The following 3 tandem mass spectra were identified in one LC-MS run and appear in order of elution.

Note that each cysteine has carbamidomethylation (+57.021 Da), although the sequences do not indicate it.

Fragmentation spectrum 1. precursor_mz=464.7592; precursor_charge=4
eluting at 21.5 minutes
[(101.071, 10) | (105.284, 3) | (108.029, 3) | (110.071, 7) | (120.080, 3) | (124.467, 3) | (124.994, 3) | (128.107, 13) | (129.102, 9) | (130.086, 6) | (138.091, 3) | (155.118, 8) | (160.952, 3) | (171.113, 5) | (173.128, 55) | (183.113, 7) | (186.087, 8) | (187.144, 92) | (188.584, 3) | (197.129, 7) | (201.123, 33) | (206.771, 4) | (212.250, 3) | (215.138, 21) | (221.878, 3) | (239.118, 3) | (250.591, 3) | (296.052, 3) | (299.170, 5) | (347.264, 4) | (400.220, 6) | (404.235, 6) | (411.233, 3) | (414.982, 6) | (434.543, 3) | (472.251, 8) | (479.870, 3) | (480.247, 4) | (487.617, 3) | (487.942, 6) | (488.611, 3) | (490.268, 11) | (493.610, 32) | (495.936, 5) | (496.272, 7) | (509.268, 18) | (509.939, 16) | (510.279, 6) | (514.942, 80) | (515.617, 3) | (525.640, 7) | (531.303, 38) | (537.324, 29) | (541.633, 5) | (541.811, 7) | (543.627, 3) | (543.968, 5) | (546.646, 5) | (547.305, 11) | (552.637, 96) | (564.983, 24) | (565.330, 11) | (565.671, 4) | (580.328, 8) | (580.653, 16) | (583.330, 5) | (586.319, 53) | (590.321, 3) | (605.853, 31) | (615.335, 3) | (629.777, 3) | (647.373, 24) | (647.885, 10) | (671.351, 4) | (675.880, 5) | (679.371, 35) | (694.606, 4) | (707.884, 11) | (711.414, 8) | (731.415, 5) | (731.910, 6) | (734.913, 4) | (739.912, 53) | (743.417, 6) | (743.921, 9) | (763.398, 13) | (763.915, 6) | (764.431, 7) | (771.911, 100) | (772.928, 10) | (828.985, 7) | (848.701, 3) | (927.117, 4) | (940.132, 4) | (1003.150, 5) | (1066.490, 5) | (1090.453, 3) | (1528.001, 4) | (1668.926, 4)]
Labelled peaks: 537.324 is y9++, 605.853 is y10++ +H, 404.235 is y10+++, 679.371 is y11++ +M[Oxidation], 495.936 is y12+++ +Q, 771.911 is y13++ +G, 514.942 is y13+++, 552.637 is y14+++ +L, 586.319 is y15+++ +T, 201.123 is b2 +VT, 129.102 is y1-H2O, 130.086 is y1-NH3, 647.373 is y11-CH4SO++, 739.912 is y13-CH4SO++, 763.398 is y13-NH3++, 183.113 is b2-H2O, 173.128 is a2, 171.113 is LG internal, 186.087 is GQ internal, 187.144 is TL-CO internal, 197.129 is TL-H2O internal, 215.138 is TL internal, 299.170 is LGQ internal, 400.220 is TLGQ internal, 101.071 is Q immonium, 110.071 is H immonium, 496.272 is y12+++ iso1
Rank 1: VTLGQM[Oxidation]HGLLTERRTK - high
Molecular formula: C78H138N26O24S
Protein match: [Pyruvate dehydrogenase [acetyl-transferring]]-phosphatase 1, mitochondrial (PDP1, Q9P0J1)
Taxon: Homo sapiens
Observed mass: 1855.008 Da

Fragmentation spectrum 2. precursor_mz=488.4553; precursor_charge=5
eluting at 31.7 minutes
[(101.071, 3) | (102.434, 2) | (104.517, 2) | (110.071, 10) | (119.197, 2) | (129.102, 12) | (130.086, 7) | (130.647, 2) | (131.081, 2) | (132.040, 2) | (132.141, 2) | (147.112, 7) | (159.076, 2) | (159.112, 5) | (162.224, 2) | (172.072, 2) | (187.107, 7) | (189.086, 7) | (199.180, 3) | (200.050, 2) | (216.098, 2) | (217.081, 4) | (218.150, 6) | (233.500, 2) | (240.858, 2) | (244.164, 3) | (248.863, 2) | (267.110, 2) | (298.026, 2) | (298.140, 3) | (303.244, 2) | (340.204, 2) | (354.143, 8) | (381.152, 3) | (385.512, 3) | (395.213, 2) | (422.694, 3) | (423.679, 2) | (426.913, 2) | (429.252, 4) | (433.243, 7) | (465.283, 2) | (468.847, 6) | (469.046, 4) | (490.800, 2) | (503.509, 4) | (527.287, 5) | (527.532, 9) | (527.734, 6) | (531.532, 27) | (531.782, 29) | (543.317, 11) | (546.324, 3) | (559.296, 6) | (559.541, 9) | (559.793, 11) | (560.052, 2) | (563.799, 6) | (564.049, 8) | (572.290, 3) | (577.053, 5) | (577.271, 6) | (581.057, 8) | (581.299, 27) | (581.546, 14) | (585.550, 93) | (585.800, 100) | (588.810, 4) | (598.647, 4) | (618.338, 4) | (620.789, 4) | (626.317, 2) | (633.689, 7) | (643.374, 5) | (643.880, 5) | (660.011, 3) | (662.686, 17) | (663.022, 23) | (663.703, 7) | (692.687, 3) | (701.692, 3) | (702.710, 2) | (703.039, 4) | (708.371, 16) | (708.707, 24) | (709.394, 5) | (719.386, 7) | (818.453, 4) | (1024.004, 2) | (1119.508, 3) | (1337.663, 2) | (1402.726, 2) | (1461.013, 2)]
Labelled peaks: 147.112 is y1 +K, 218.150 is y2 +A, 433.243 is y4 +SQ, 546.324 is y5 +L, 543.317 is y9++, 643.374 is y11++ +SL, 429.252 is y11+++, 633.689 is y17+++, 662.686 is y18+++ +S, 708.371 is y19+++ +H, 187.107 is b2 +VS, 577.271 is b11++, 620.789 is b12++ +S, 129.102 is y1-H2O, 130.086 is y1-NH3, 298.140 is b3-H2O, 159.112 is a2, 101.071 is Q immonium, 110.071 is H immonium, 643.880 is y11++ iso1, 663.022 is y18+++ iso1, 708.707 is y19+++ iso1
Rank 1: VSEHSGGRDLDSLHRFVLSQAK - very high
Molecular formula: C104H168N34O34
Protein match: Thioredoxin domain-containing protein 5 (TXNDC5, Q8NBS9)
Taxon: Homo sapiens
Observed mass: 2437.240 Da

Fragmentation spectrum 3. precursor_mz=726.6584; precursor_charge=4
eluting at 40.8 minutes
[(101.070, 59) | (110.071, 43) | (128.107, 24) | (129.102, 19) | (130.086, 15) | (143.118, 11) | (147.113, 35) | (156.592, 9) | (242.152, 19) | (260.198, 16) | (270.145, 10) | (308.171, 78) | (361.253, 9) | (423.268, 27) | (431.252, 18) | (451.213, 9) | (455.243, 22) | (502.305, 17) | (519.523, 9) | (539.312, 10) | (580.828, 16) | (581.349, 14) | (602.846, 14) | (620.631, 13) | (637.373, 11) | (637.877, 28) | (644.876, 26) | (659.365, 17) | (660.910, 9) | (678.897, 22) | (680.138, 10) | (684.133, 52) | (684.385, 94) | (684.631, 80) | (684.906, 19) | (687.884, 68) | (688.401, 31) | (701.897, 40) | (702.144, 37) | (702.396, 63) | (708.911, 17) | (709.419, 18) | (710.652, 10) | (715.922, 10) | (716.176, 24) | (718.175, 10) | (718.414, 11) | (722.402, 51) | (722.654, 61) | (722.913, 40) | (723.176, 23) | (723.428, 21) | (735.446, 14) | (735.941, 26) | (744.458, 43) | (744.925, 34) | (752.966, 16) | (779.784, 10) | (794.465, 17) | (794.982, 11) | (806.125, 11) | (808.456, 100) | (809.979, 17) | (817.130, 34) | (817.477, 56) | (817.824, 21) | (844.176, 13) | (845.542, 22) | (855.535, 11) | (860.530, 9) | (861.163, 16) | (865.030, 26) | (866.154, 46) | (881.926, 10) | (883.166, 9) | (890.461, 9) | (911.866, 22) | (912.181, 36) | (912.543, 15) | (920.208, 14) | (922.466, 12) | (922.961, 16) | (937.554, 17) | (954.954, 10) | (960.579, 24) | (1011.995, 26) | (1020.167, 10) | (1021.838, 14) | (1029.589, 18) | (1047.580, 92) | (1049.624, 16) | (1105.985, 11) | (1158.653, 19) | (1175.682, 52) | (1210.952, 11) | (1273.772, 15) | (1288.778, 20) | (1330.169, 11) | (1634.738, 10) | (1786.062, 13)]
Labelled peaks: 147.113 is y1 +K, 260.198 is y2 +L, 423.268 is y8++, 1047.580 is y10 +SD, 644.876 is y12++ +IQ, 817.130 is y22+++, 866.154 is y23+++ +F, 684.133 is y24++++ +H, 701.897 is y25++++ +A, 308.171 is b3 +VAH, 455.243 is b4 +F, 431.252 is b7++ +IHR, 580.828 is b10++ +GIE, 637.373 is b11++ +L, 687.884 is b12++ +T, 808.456 is b14++ +LQ, 539.312 is b14+++, 129.102 is y1-H2O, 130.086 is y1-NH3, 1029.589 is y10-H2O, 143.118 is a2, 722.402 is prec-NH3++++, 101.070 is Q immonium, 110.071 is H immonium, 684.385 is y24++++ iso1, 684.631 is y24++++ iso2, 702.144 is y25++++ iso1, 702.396 is y25++++ iso2, 722.654 is prec-NH3++++ iso1
Rank 1: VAHFIHRGIELTLQIQSDTGVRATLK - high
Molecular formula: C129H215N39O37
Protein match: Serine hydroxymethyltransferase, cytosolic (SHMT1, P34896)
Taxon: Homo sapiens
Observed mass: 2902.604 Da

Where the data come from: Organism: Homo sapiens. Proteolytic enzyme: trypsin. Fragmented by HCD.